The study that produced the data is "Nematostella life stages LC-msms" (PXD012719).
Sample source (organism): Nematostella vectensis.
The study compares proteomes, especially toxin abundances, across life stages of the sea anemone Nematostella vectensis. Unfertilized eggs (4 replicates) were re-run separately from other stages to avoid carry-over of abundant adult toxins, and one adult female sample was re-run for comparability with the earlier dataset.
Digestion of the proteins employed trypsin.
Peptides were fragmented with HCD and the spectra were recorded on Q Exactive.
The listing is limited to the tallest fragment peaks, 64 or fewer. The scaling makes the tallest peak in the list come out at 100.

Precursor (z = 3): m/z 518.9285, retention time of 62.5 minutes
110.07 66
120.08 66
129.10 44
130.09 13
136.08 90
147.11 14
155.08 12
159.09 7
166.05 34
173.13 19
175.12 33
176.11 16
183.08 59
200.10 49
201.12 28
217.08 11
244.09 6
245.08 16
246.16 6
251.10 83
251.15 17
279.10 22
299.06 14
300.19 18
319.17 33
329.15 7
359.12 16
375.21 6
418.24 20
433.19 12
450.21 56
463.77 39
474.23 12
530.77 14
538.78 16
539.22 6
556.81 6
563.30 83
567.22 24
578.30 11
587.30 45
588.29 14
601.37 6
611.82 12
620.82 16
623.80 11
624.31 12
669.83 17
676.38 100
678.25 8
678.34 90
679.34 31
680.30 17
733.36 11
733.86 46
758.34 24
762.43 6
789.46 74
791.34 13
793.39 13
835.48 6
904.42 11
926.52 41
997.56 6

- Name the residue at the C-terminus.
  Arginine (R)

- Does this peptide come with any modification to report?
  Modifications to report: none.

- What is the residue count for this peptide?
  Residue count: 14.

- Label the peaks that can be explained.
  * 676.38 = y6
* 678.34 = y12^2+
* 563.30 = y5
* 789.46 = y7
* 110.07 = imm. H
* 183.08 = b2-NH3
* 450.21 = y4
* 200.10 = b2
* 733.86 = y13-NH3^2+
* 926.52 = y8
* 463.77 = y8^2+
* 175.12 = y1
* 319.17 = y3
* 669.83 = y12-NH3^2+
* 251.15 = int(HL)
* 245.08 = int(DE)
* 359.12 = int(DEN)
* 620.82 = y11^2+
* 611.82 = y11-H2O^2+
* 433.19 = y4-NH3
* 733.36 = y13-H2O^2+
* 217.08 = int(DE-CO)
* 244.09 = int(QD)
* 997.56 = y9

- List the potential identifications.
  #1 AQDENAHLIIMGSR: 99%

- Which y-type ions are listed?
  y1, y3, y4, y5, y6, y7, y8, y9, y11 and y12.

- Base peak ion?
  m/z 676.38 represents y6, namely the last 6 residues (IIMGSR), charge 1+.

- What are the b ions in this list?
  b2.